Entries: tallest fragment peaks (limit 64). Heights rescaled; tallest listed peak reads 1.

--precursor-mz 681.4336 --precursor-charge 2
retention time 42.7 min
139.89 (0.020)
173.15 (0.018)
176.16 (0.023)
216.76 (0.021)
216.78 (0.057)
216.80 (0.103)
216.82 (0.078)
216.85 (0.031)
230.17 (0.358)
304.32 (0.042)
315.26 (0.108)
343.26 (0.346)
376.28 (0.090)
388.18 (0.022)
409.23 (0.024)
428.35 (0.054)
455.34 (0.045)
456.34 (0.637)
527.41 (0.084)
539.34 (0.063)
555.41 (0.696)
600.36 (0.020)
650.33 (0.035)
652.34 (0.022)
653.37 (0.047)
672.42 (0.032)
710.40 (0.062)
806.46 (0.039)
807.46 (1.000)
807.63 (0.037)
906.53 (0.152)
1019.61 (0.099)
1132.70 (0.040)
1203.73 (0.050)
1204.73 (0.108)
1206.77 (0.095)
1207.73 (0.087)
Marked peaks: 376.28 [y1 +K[+229.1629]]; 539.34 [y2 +Y]; 653.37 [y3 +N]; 710.40 [y4 +G]; 807.46 [y5 +P]; 906.53 [y6 +V]; 1019.61 [y7 +L]; 343.26 [b1 +[+229.1629]-L]; 456.34 [b2 +L]; 555.41 [b3 +V]; 315.26 [a1]; 428.35 [a2]; 527.41 [a3]; 672.42 [precursor-H2O^2]; 230.17 [tag ion]
Hits:
  [+229.1629]-LLVPGNYK[+229.1629] (99%)
Theoretical neutral mass: 1360.8484 Da; Backbone bonds with an ion: 7 of 7; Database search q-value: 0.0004; Protein match: Carboxypeptidase E (Cpe, P15087); Residues: 413-420; Taxon: Rattus norvegicus; Neutral mass: 1360.853 Da; Order not shown by the fragments: none

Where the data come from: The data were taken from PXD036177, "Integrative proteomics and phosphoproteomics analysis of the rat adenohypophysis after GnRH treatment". Sample from Rattus norvegicus. Sample conditions: material: adenohypophysis; multiplexed conditions: negative control and GnRH (gonadorelin) treated. Enzyme used for proteolysis: trypsin. For these measurements the instrument was Q Exactive HF and fragmentation was done by HCD.